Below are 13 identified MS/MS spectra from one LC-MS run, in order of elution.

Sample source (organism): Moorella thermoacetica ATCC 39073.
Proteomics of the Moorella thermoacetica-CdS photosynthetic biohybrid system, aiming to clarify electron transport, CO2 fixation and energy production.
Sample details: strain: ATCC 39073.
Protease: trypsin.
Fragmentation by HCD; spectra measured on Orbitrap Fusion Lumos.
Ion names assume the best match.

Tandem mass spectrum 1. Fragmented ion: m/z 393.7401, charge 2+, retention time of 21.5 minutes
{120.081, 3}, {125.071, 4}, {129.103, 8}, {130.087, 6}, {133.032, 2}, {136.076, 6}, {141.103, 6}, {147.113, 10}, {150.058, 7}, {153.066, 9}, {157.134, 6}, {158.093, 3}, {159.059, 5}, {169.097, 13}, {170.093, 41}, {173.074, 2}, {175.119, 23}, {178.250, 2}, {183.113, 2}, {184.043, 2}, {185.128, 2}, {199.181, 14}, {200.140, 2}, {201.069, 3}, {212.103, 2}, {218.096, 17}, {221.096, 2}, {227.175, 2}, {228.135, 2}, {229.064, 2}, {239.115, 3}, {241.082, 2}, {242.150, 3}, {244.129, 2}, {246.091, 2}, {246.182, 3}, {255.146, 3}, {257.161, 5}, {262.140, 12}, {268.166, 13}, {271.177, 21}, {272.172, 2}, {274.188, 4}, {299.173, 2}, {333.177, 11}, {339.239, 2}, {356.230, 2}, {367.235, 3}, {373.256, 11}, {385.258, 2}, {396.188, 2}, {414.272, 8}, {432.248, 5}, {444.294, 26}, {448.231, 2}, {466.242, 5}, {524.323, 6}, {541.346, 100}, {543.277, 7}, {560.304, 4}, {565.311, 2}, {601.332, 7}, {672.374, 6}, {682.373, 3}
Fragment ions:
  129.103 y1-H2O+
  130.087 y1-NH3+
  147.113 y1+
  199.181 a2+
  227.175 b2+
  244.129 y2-H2O+
  262.140 y2+
  333.177 y3+
  432.248 y4+
  543.277 y5-NH3+
  560.304 y5+
ID: LLQVADK (confidence 90%)
Modifications: none; Error: +1.2 ppm; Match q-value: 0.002; Measured neutral mass: 785.466 Da

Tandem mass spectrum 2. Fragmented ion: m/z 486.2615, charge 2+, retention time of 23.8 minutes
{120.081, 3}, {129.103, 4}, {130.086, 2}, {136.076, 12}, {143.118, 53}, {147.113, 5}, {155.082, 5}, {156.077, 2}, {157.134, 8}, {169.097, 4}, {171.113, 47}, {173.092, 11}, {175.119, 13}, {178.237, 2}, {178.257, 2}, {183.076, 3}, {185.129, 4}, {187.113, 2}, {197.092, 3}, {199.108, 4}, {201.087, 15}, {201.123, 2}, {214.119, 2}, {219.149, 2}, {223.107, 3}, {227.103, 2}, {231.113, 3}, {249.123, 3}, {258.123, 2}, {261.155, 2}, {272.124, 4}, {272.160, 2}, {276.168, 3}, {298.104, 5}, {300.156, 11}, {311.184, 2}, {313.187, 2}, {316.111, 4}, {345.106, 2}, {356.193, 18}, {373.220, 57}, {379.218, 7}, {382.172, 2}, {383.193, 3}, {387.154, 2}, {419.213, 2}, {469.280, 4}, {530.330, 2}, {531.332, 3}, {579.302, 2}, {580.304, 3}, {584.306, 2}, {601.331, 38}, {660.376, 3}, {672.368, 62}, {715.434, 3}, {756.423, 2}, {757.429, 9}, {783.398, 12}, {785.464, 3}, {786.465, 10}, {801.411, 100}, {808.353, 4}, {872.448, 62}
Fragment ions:
  143.118 a2+
  171.113 b2+
  173.092 internal AE-CO
  175.119 y1+
  183.076 internal AE-H2O
  199.108 internal PT
  201.087 internal AE
  272.124 internal AEA
  272.160 a3+
  276.168 y2+
  300.156 b3+
  356.193 y3-NH3+
  373.220 y3+
  387.154 internal AEAD
  469.280 y4-NH3+
  584.306 y5-NH3+
  601.331 y5+
  672.368 y6+
  783.398 y7-H2O+
  801.411 y7+
  872.448 y8+
ID: VAEADLPTR (confidence 99%)
Modifications: none; Error: +0.1 ppm; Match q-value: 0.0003; Measured neutral mass: 970.508 Da

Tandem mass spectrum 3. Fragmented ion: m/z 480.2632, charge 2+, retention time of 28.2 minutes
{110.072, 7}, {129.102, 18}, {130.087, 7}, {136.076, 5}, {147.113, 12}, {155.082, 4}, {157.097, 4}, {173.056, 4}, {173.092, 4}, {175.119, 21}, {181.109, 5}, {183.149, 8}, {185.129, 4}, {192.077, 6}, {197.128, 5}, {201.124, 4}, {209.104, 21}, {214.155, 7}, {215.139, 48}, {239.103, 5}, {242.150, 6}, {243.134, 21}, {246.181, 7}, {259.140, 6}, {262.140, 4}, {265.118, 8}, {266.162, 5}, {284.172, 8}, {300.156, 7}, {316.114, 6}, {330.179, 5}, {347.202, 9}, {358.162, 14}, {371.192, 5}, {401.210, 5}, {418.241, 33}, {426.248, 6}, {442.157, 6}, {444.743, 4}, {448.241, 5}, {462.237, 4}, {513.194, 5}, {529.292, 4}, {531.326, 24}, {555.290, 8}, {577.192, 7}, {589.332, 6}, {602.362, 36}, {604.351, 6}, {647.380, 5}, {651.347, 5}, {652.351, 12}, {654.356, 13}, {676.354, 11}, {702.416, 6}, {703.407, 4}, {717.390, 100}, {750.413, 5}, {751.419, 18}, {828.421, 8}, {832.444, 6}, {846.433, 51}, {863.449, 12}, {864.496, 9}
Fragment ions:
  155.082 internal AT-H2O
  173.092 internal AT
  175.119 y1+
  185.129 internal AL
  215.139 a2+
  243.134 b2+
  259.140 y2-NH3+
  300.156 internal DAL
  316.114 internal EDA
  330.179 y3-NH3+
  347.202 y3+
  358.162 b3+
  371.192 internal DALA
  401.210 y4-NH3+
  418.241 y4+
  531.326 y5+
  602.362 y6+
  717.390 y7+
  828.421 y8-H2O+
  846.433 y8+
ID: IEDALAATR (confidence 99%)
Modifications: none; Error: +3.6 ppm; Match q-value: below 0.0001; Measured neutral mass: 958.512 Da

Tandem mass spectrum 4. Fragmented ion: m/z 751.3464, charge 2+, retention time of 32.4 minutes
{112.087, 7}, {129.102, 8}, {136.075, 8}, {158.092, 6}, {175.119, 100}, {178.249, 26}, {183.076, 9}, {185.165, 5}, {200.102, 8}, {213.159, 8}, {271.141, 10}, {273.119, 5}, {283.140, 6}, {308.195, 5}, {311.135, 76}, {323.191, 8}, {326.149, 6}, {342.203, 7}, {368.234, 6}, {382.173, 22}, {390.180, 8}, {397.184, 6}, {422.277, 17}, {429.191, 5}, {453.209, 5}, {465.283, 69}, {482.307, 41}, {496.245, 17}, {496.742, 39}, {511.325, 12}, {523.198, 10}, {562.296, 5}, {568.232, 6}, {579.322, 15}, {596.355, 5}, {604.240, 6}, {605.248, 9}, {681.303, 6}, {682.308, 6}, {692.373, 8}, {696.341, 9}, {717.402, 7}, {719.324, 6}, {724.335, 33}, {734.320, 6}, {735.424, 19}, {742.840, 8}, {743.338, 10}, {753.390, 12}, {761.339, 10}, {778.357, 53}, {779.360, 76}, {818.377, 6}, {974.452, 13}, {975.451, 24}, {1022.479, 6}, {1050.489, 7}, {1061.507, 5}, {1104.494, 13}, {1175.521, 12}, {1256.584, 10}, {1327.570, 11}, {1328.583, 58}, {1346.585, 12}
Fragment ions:
  112.087 R-NH3 immonium
  136.075 Y immonium
  158.092 y1-NH3+
  175.119 y1+
  183.076 b2+
  271.141 internal AQA
  273.119 y2-NH3+
  283.140 a3+
  311.135 b3+
  382.173 b4+
  453.209 y3+
  496.245 y8++
  568.232 b6+
  604.240 internal PPMYD
  681.303 y5+
  696.341 a7+
  724.335 b7+
  742.840 prec-NH3++
  743.338 prec-NH3++ isotope
  761.339 y6-NH3+
  778.357 y6+
  974.452 y8-NH3+
  1327.570 b12+
ID: (pyro)-QAQAEGRPPMYDR (confidence 99%)
Modifications: cyclisation to pyroglutamate on the N-terminus; Error: +0.2 ppm; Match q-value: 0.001; Measured neutral mass: 1500.678 Da

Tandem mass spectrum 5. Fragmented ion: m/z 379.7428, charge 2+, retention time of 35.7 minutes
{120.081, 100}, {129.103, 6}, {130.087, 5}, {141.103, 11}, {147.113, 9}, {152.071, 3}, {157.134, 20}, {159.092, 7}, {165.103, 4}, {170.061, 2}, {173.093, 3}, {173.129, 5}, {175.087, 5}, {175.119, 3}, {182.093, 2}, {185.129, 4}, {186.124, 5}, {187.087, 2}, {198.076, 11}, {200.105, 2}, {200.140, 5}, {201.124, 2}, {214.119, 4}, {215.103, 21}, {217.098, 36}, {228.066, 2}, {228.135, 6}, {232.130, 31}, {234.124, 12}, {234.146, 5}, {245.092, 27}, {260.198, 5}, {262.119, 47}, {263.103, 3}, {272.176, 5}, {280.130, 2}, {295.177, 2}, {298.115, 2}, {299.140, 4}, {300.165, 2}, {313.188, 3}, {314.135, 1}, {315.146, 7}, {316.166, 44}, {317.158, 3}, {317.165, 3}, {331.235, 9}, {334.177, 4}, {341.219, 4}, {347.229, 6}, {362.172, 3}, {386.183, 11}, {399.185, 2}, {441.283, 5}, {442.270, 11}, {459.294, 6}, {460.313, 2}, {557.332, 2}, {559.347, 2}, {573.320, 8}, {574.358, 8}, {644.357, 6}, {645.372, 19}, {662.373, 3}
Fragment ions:
  129.103 y1-H2O+
  130.087 y1-NH3+
  147.113 y1+
  157.134 a2+
  185.129 b2+
  234.146 y2+
  347.229 y3+
  460.313 y4+
  557.332 y5-NH3+
  574.358 y5+
ID: AINLLSK (confidence 90%)
Modifications: none; Error: +1.7 ppm; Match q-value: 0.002; Measured neutral mass: 757.471 Da

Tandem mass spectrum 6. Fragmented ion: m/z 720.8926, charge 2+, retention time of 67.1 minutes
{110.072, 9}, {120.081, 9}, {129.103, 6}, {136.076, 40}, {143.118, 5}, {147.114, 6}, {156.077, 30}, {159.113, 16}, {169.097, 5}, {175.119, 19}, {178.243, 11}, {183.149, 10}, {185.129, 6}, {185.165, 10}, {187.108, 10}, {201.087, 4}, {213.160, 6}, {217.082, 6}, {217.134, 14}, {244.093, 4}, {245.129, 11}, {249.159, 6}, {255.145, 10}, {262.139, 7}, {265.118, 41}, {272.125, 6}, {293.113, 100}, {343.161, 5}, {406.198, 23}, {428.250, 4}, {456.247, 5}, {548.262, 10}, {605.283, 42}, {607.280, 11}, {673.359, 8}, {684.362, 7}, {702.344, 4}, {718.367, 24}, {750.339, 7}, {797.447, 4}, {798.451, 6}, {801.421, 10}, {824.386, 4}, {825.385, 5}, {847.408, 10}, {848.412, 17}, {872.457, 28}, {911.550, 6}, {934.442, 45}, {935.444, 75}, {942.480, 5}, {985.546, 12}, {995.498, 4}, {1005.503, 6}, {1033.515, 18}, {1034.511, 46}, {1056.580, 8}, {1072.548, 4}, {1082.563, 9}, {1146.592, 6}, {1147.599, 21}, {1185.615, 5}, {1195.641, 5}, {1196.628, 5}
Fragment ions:
  175.119 y1+
  185.129 b2+
  428.250 a5+
  456.247 b5+
  673.359 y7+
  801.421 y8+
  872.457 y9+
  985.546 y10+
  1056.580 y11+
  1185.615 y12+
  1195.641 b13+
ID: LAAEAIAQAEGAVAR (confidence 90%)
Modifications: none; Error: -1.8 ppm; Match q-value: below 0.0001; Measured neutral mass: 1439.771 Da
Probably mixed in: YEIVSELGGGGMAR, charge 2, m/z 719.85; its peaks: b2+ 293.113, b3+ 406.198, y6+ 548.262, y7+ 605.283, y8+ 718.367, y9+ 847.408, y10+ 934.442, y11+ 1033.515, y12+ 1146.592

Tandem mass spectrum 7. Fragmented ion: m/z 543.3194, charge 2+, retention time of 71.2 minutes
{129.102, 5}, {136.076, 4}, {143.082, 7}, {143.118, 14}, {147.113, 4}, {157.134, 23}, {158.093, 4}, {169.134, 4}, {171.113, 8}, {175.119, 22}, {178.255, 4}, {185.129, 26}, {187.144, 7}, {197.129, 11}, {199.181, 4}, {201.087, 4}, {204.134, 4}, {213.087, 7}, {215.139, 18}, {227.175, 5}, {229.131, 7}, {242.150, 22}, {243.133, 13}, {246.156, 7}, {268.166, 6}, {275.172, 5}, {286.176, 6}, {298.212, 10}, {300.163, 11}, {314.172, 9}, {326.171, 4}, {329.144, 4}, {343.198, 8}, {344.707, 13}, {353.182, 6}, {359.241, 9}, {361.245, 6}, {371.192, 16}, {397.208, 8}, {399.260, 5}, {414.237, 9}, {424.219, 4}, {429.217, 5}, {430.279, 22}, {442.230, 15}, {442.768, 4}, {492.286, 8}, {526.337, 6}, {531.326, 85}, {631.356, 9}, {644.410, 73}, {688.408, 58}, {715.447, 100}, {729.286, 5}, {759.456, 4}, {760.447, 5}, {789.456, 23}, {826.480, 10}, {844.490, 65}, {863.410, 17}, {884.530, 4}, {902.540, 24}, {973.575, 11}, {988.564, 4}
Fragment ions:
  143.118 internal GL-CO
  158.093 y1-NH3+
  171.113 internal GL
  175.119 y1+
  187.144 internal IT-CO
  197.129 internal IT-H2O
  201.087 internal EA
  215.139 internal IT
  229.131 y2-NH3+
  242.150 b3+
  243.133 internal LE
  246.156 y2+
  268.166 internal AIT-H2O
  286.176 internal AIT
  314.172 internal LEA
  343.198 a4+
  353.182 b4-H2O+
  359.241 y3+
  371.192 b4+
  414.237 y8-NH3++
  424.219 b5-H2O+
  430.279 y4+
  442.230 b5+
  531.326 y5+
  644.410 y6+
  715.447 y7+
  826.480 y8-H2O+
  844.490 y8+
ID: AGLEAITALAR (confidence 99%)
Modifications: none; Error: +0.2 ppm; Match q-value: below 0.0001; Measured neutral mass: 1084.624 Da
Probably mixed in: LALTPVMTLK, charge 2, m/z 543.83; its peaks: y1+ 147.113, b2+ 185.129, b3+ 298.212, y3+ 361.245, b4+ 399.260, y4+ 492.286, y6+ 688.408, y7+ 789.456, y8+ 902.540, y9+ 973.575

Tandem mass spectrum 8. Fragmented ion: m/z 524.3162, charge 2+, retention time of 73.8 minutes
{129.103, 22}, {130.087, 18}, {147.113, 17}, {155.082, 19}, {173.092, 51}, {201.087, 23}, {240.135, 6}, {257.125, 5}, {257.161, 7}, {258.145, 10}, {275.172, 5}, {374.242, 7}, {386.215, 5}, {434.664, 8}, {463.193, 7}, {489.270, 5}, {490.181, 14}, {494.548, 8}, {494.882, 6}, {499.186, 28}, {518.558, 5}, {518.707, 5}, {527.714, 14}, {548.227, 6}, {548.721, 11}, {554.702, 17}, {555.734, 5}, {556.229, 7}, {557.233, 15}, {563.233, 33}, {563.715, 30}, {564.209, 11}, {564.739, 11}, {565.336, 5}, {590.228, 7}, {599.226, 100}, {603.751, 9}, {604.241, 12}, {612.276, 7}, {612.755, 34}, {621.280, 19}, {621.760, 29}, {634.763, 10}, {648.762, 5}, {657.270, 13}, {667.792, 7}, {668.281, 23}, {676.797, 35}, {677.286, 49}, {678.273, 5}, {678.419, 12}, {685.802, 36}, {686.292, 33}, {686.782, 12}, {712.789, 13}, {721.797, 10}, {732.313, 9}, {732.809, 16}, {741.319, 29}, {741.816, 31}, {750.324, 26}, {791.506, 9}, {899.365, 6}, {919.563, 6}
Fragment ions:
  129.103 y1-H2O+
  130.087 y1-NH3+
  147.113 y1+
  257.125 b4+
  565.336 y5+
  678.419 y6+
  791.506 y7+
  919.563 y9+
ID: GAGAILTFGIK (confidence 90%)
Modifications: none; Error: +5.2 ppm; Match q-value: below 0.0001; Measured neutral mass: 1046.618 Da

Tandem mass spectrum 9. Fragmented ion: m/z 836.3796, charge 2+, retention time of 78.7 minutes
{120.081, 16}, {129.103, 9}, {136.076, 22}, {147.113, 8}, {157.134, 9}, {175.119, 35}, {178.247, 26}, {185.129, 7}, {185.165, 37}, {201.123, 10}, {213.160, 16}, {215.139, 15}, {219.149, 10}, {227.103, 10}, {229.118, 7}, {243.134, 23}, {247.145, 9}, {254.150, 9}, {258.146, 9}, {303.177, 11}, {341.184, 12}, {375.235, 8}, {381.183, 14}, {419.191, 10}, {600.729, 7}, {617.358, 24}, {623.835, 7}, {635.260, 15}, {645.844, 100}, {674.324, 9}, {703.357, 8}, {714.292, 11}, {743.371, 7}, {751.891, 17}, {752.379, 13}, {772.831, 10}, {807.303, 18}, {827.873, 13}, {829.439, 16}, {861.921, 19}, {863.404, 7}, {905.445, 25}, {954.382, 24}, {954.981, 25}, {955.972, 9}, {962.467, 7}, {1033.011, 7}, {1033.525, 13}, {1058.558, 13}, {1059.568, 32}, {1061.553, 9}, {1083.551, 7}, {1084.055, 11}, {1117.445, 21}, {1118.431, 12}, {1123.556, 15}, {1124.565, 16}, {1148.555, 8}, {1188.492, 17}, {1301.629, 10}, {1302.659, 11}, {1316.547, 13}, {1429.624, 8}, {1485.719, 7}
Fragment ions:
  120.081 F immonium
  136.076 Y immonium
  175.119 y1+
  215.139 a2+
  243.134 b2+
  419.191 y3+
  635.260 y5+
  807.303 y7+
  827.873 prec-NH3++
  954.382 y8+
  1117.445 y9+
  1188.492 y10+
  1316.547 y12+
  1429.624 y13+
ID: IELGAAYFGDTDEDR (confidence 99%)
Modifications: none; Error: +1.3 ppm; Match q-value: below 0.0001; Measured neutral mass: 1670.745 Da

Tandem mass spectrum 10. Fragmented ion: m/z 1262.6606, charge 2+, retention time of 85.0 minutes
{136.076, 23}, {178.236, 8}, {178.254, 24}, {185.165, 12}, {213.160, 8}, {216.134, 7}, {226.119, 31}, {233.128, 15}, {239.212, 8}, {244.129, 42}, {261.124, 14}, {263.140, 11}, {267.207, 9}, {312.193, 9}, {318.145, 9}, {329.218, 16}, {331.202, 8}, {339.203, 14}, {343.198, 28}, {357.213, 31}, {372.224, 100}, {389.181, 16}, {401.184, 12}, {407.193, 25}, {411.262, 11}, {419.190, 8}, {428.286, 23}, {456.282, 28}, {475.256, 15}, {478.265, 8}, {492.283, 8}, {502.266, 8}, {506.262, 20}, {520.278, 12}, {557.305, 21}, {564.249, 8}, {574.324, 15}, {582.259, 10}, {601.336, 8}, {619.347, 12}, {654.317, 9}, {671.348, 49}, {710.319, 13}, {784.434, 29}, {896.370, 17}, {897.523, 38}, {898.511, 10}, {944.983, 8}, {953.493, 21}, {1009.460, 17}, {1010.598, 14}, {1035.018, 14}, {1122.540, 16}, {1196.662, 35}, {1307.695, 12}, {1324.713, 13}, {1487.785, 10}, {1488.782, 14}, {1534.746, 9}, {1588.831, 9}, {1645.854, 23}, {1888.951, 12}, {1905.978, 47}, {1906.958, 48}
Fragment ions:
  136.076 Y immonium
  185.165 a2+
  213.160 b2+
  226.119 internal QP
  233.128 internal YP-CO
  244.129 internal SGV
  261.124 internal YP
  263.140 internal VY
  318.145 internal PYG
  329.218 a4+
  339.203 b4-H2O+
  357.213 b4+
  372.224 y3+
  407.193 internal SGVY
  419.190 internal PYGT
  428.286 a5+
  456.282 b5+
  557.305 y5+
  582.259 internal PYGTY
  601.336 b6-H2O+
  619.347 b6+
  654.317 y6-NH3+
  671.348 y6+
  710.319 internal PYGTYQ
  784.434 y7+
  897.523 y8+
  944.983 y17-NH3++
  953.493 y17++
  1010.598 y9+
  1035.018 y18++
  1196.662 y11+
  1307.695 y12-NH3+
  1324.713 y12+
  1487.785 y13+
  1488.782 y13+ isotope
  1588.831 y14+
  1645.854 y15+
  1888.951 y17-NH3+
  1905.978 y17+
ID: VLSGVYPYGTYQGEILINGQPQK (confidence 99%)
Modifications: none; Error: +2.3 ppm; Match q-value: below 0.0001; Measured neutral mass: 2523.307 Da

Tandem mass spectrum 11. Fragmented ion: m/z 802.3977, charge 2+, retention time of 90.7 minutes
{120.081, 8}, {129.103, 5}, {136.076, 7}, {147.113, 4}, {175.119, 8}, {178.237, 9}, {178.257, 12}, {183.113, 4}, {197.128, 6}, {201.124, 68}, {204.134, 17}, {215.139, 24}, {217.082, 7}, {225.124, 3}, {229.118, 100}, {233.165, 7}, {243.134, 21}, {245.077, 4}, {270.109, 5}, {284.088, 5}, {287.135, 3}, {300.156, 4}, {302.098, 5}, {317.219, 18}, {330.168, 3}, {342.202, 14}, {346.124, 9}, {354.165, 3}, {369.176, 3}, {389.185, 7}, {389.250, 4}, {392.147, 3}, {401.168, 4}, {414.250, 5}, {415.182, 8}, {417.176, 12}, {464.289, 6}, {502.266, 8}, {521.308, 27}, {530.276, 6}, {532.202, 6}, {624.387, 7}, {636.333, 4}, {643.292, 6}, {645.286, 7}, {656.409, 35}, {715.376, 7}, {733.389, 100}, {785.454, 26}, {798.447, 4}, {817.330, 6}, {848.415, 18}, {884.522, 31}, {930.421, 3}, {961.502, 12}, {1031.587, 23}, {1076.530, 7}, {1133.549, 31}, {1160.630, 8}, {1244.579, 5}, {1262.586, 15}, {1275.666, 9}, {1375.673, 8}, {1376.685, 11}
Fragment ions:
  120.081 F immonium
  129.103 y1-H2O+
  147.113 y1+
  201.124 a2+
  204.134 y2+
  215.139 internal EL-CO
  225.124 internal EL-H2O
  229.118 b2+
  243.134 internal EL
  270.109 internal PDG
  284.088 internal EGD-H2O
  300.156 internal LEG
  302.098 internal EGD
  317.219 y3+
  342.202 b3+
  401.168 internal GDLD
  415.182 internal LEGD
  417.176 internal PDGF
  464.289 y4+
  521.308 y5+
  636.333 y6+
  643.292 b6+
  715.376 y7-H2O+
  733.389 y7+
  848.415 y8+
  961.502 y9+
  1076.530 y10+
  1133.549 y11+
  1244.579 y12-H2O+
  1262.586 y12+
  1375.673 y13+
  1376.685 y13+ isotope
ID: VELEGDLDPDGFLGK (confidence 99%)
Modifications: none; Error: +1.9 ppm; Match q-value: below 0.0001; Measured neutral mass: 1602.781 Da
Probably mixed in: DITDEFVEPAVITR, charge 2, m/z 802.91; its peaks: y1+ 175.119, b3+ 330.168, y3+ 389.250, y6+ 656.409, y7+ 785.454, y8+ 884.522, y9+ 1031.587, y10+ 1160.630, y11+ 1275.666

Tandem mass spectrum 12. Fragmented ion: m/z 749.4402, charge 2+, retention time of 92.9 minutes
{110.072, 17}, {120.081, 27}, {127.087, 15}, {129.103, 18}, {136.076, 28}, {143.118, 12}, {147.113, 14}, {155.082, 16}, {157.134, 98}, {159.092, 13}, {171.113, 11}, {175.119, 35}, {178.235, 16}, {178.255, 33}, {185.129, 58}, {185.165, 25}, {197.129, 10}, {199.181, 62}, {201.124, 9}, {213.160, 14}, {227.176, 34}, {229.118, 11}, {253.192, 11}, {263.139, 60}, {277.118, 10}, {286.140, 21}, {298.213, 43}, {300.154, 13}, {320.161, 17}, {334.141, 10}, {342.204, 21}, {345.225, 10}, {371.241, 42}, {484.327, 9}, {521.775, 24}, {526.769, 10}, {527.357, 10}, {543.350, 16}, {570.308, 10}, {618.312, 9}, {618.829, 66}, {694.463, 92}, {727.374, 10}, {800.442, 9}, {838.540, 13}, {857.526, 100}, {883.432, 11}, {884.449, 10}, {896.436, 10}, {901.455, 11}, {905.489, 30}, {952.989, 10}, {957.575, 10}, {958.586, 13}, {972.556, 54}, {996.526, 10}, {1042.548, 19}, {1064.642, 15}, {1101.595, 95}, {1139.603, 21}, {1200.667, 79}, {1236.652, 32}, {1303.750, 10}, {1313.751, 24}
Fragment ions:
  136.076 Y immonium
  157.134 a2+
  175.119 y1+
  185.129 b2+
  185.165 internal IV-CO
  197.129 internal PV
  199.181 internal II-CO
  201.124 internal VE-CO
  213.160 internal IV
  227.176 internal II
  229.118 internal VE
  298.213 b3+
  342.204 internal IVE
  371.241 y3+
  484.327 y4+
  694.463 y6+
  857.526 y7+
  972.556 y8+
  1101.595 y9+
  1200.667 y10+
  1313.751 y11+
ID: AIIVEDYPLLPVR (confidence 99%)
Modifications: none; Error: +3.7 ppm; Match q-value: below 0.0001; Measured neutral mass: 1496.866 Da

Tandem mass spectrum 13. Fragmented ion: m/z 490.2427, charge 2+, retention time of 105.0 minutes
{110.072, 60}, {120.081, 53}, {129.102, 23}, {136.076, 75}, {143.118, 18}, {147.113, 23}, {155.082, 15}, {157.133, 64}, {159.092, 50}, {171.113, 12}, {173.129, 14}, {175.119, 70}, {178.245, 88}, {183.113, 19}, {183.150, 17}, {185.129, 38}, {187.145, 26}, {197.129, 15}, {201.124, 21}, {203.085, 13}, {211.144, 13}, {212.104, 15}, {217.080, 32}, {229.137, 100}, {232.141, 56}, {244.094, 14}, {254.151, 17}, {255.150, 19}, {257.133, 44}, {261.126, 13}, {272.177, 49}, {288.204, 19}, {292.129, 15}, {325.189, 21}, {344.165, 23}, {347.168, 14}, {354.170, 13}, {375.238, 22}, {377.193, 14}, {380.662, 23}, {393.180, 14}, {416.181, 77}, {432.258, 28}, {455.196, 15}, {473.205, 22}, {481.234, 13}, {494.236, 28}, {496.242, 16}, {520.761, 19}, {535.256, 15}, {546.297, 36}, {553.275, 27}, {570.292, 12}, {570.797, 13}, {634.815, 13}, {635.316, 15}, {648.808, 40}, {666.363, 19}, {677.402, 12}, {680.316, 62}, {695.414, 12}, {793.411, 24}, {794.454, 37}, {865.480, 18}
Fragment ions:
  120.081 F immonium
  159.092 W immonium
  175.119 y1+
  232.141 y2+
  272.177 a2+
  347.168 y3+
  481.234 prec-H2O++
  494.236 y4+
  680.316 y5+
ID: WLWFDGR (confidence 99%)
Modifications: none; Error: -0.3 ppm; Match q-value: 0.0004; Measured neutral mass: 978.471 Da